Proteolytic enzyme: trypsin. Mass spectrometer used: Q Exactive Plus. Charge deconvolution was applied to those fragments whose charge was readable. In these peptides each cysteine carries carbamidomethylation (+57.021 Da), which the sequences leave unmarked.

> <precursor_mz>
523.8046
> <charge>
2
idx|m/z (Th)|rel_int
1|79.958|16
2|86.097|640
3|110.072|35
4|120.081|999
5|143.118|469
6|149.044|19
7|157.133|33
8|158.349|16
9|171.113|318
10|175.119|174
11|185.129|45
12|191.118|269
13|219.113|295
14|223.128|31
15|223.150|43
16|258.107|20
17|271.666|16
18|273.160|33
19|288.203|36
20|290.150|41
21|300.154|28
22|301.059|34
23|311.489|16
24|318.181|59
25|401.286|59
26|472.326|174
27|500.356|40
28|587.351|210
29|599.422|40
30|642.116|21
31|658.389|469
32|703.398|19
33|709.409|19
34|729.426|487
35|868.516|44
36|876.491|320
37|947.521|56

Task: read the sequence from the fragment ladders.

From precursor m/z 523.8046 and charge 2+, the neutral mass comes to 1045.595 Da.

y series, reading in from the C-terminus, initial value water plus a proton (19.018):
y1 175.119: +156.101 = R
y2 288.203: +113.084 = L/I
y3 401.286: +113.083 = L/I
y4 472.326: +71.040 = A
y5 587.351: +115.025 = D
y6 658.389: +71.038 = A
y7 729.426: +71.037 = A
y8 876.491: +147.065 = F
From the final y ion to the full peptide (MH+): 170.11 = possibly A + V, or G + L/I

b series, reading in from the N-terminus, initial value a proton (1.007):
b2 171.113: +170.106 = possibly A + V, or G + L/I
b3 318.181: +147.068 = F

Reading, N- to C-terminus: <gap 170.106>FAADALLR (unresolved stretches are given as masses). I and L are not distinguished.

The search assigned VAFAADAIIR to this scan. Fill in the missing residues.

170.106 = VA (calculated 170.106)
Peptide mass: 1045.592 Da (calculated).

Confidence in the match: very high
Fragment ions: 175.119 [y1+] | 288.203 [y2+] | 401.286 [y3+] | 472.326 [y4+] | 587.351 [y5+] | 658.389 [y6+] | 729.426 [y7+] | 876.491 [y8+] | 171.113 [b2+] | 318.181 [b3+] | 143.118 [a2+] | 157.133 [int(AI-CO)] | 185.129 [int(AI)] | 191.118 [int(AF-CO)] | 219.113 [int(AF)] | 258.107 [int(AAD)] | 290.150 [int(AFA)] | 300.154 [int(DAI)] | 86.097 [imm L/I] | 120.081 [imm F]